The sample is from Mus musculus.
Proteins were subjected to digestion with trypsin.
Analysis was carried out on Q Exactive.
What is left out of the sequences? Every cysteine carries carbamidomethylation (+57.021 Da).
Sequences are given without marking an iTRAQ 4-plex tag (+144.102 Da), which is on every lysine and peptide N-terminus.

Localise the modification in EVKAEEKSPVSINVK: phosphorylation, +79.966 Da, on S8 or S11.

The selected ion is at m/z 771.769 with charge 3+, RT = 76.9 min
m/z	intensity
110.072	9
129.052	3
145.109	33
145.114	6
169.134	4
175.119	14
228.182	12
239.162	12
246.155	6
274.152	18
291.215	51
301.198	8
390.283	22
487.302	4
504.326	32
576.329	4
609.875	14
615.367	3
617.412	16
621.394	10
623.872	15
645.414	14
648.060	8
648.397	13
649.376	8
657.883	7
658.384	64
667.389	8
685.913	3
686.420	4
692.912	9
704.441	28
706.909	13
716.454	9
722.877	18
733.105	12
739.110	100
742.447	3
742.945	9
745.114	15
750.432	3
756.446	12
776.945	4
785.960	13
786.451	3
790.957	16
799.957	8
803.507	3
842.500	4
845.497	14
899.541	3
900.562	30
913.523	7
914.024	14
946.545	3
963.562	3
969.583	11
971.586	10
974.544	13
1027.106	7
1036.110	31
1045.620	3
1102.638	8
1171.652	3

With the modification on S8 there is a fit to y5 at 704.441, y6 at 803.507 and y7 at 900.562; with it on S11 there is not. S8 is the modified position, so the peptide reads EVKAEEKS[+79.9663]PVSINVK.

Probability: 0.99
Identified fragments:
| m/z | ion |
|---|---|
| 145.109 | cleaved tag |
| 246.155 | a1 |
| 274.152 | b1 |
| 291.215 | y1 |
| 390.283 | y2 |
| 487.302 | y3-NH3 |
| 504.326 | y3 |
| 617.412 | y4 |
| 621.394 | y9-H3PO4++ |
| 623.872 | b7++ |
| 645.414 | b3 |
| 658.384 | b8-H3PO4++ |
| 685.913 | y10-H3PO4++ |
| 686.420 | y10-H3PO4++ iso1 |
| 704.441 | y5 |
| 706.909 | b9-H3PO4++ |
| 716.454 | b4 |
| 739.110 | p-H3PO4+++ |
| 750.432 | y11-H3PO4++ |
| 756.446 | b10-H3PO4++ |
| 785.960 | y12-H3PO4++ |
| 799.957 | b11-H3PO4++ |
| 803.507 | y6 |
| 845.497 | b5 |
| 900.562 | y7 |
| 913.523 | b13-H3PO4++ |
| 914.024 | b13-H3PO4++ iso1 |
| 946.545 | a6 |
| 969.583 | y8-H3PO4 |
| 971.586 | y14-H3PO4++ |
| 974.544 | b6 |